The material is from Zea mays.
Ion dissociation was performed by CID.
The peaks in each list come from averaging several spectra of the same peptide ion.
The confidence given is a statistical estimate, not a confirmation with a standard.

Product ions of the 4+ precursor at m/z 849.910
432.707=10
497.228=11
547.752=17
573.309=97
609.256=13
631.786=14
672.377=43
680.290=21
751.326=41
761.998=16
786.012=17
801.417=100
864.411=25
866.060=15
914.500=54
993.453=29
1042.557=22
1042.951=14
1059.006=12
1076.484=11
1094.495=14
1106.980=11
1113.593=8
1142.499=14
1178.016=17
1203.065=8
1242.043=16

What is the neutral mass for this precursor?
3395.611 Da, i.e. (m/z − 1.00728) × 4.

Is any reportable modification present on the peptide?
Yes, report deamidation on N13.

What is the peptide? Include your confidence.
HNDELAALETWDN(deam)GKPYEQAAQIEVPMVAR
How sure: 0.98

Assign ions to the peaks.
573.309 [y5], 672.377 [y6], 801.417 [y7], 914.500 [y8], 1042.557 [y9], 1113.593 [y10], 1059.006 [y19(2+)], 609.256 [b5], 680.290 [b6], 751.326 [b7], 864.411 [b8], 432.707 [b8(2+)], 993.453 [b9], 497.228 [b9(2+)], 1094.495 [b10], 547.752 [b10(2+)], 1042.951 [b18(2+)], 1106.980 [b19(2+)], 1142.499 [b20(2+)], 761.998 [b20(3+)], 1178.016 [b21(2+)], 1242.043 [b22(2+)], 866.060 [b23(3+)], 1076.484 [b10-18], 631.786 [b11-18(2+)]

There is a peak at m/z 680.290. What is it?
The annotation at m/z 680.290 is b6, which stands for the first 6 residues (HNDELA), charge 1+.

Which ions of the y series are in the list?
y5, y6, y7, y8, y9, y10 and y19.

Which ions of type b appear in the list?
b5, b6, b7, b8, b9, b10, b18, b19, b20, b21, b22 and b23.

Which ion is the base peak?
The ion observed at m/z 801.417 is y7. It represents the last 7 residues (EVPMVAR), charge 1+.